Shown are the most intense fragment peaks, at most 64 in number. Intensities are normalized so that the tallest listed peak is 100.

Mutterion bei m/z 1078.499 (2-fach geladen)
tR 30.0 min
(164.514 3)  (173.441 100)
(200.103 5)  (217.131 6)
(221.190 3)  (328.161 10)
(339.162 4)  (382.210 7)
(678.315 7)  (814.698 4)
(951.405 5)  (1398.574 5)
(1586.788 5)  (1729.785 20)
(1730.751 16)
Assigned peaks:
* 678.315 = y6
* 951.405 = y9
* 1729.785 = y16
* 200.103 = b3
* 328.161 = b4
Potential peptides: {"AGAQVPFSSVNFGTDTSEEGR": "strong, 90%"}
PTMs: none
Explained intensity: 24%
Bond coverage: 5 of 20
From protein: Anaerobic ribonucleoside triphosphate reductase (nrdD, Q18CJ6)
Organism: Clostridioides difficile
Observed mass: 2154.983 Da
Residues whose order the peaks leave open: A1-A3, P6-F12, G13-D15, T16-R21

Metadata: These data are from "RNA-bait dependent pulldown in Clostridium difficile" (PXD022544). Taxonomy: Clostridioides difficile 630. Sample details: strain: 630; material: cell lysate; extract: RNA-bait pull-down eluate (streptavidin beads). The proteins underwent trypsin digestion. Instrument: Orbitrap Fusion, HCD.